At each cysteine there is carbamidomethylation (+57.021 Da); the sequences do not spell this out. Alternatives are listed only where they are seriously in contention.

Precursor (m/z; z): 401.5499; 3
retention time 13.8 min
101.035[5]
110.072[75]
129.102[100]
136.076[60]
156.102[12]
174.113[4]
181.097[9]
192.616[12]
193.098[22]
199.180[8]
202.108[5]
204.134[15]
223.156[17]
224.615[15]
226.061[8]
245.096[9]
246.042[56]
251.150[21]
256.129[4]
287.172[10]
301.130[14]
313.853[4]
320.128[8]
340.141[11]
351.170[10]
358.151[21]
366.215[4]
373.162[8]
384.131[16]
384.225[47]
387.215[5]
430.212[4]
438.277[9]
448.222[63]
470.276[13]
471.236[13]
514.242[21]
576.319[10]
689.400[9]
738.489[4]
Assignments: b(1) at 101.035 | imm(H) at 110.072 | y(1)-18 at 129.102 | imm(Y) at 136.076 | y(4)-64^2 at 192.616 | y(2) at 204.134 | y(4)^2 at 224.615 | y(3)-64 at 287.172 | y(8)^3 at 313.853 | y(3) at 351.170 | a(3) at 373.162 | y(4)-64 at 384.225 | y(4)-18 at 430.212 | y(8)-64^2 at 438.277 | y(4) at 448.222 | y(8)^2 at 470.276 | b(4) at 514.242 | y(5) at 576.319 | y(6) at 689.400 | y(7)-64 at 738.489
Top candidate: [+43.0058]-GYHLLKPM[+15.9949]GK (confidence 65%)
Observed mass: 1201.628 Da

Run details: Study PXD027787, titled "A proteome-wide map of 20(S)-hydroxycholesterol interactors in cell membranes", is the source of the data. Species of origin: Mus musculus. Experimental condition: strain: NIH3T3; material: cell lysate; extract: biotinylated 20(S)-hydroxycholesterol probe pulldown. Digestion: trypsin. Which fragmentation method? HCD.